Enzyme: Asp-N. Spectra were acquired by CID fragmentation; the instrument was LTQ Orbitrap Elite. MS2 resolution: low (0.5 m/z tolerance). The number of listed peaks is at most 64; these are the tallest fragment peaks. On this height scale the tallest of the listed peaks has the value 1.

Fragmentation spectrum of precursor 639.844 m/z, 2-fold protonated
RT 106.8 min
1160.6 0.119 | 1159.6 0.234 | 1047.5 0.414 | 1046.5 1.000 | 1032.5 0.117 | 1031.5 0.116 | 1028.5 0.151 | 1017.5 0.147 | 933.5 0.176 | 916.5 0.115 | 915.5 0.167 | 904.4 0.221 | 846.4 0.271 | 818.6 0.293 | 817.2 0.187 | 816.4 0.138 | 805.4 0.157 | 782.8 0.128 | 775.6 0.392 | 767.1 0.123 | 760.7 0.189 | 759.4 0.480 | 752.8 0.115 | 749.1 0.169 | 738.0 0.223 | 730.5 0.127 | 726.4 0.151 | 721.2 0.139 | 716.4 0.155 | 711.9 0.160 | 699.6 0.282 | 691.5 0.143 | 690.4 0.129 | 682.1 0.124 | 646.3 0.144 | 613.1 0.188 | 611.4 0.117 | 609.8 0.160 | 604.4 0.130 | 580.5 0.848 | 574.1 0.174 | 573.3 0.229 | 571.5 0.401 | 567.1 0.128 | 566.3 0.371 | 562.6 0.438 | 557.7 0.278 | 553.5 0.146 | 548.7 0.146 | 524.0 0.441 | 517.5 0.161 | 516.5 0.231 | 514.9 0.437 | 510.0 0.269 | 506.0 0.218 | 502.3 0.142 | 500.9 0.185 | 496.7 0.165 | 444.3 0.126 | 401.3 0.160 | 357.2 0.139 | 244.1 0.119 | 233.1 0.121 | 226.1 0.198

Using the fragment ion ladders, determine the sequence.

The precursor appears at m/z 639.844 with charge 2+; its neutral mass is 1277.673 Da.

b ladder, read from the N-terminal end, beginning with a proton (1.007):
b2 244.1: +243.1 = possibly D + K/Q, or E + N, or G + W, or R + S (order not shown)
b3 357.2: +113.1 = L/I
b4 444.3: +87.1 = S
b6 646.3: +202.0 = possibly A + M, or D + S, or T + T (order not shown)
b7 759.4: +113.1 = L/I
b8 846.4: +87.0 = S
b9 933.5: +87.1 = S
b10 1046.5: +113.0 = L/I
b11 1159.6: +113.1 = L/I
Subtracting water and the last b ion from MH+: 101.1 = T

What the steps support is [243.1]LS[202.0]LSSLLT; they leave the rest open. Each L may be isoleucine.

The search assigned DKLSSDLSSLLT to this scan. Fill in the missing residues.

243.1: DK, 243.122 by calculation
202.0: SD, 202.059 by calculation
The whole peptide comes to 1277.671 Da, against 1277.673 measured.

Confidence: 0.99
Fragment assignments: y2+ (233.1) | b2+ (244.1) | b3+ (357.2) | b4+ (444.3) | b6+ (646.3) | b7+ (759.4) | b8+ (846.4) | b9+ (933.5) | b10+ (1046.5) | b10++ (524.0) | b11+ (1159.6) | b11++ (580.5) | y5-H2O+ (502.3) | y9-H2O+ (904.4) | b2-H2O+ (226.1) | b10-H2O+ (1028.5) | b10+ M+1 (1047.5) | b11+ M+1 (1160.6)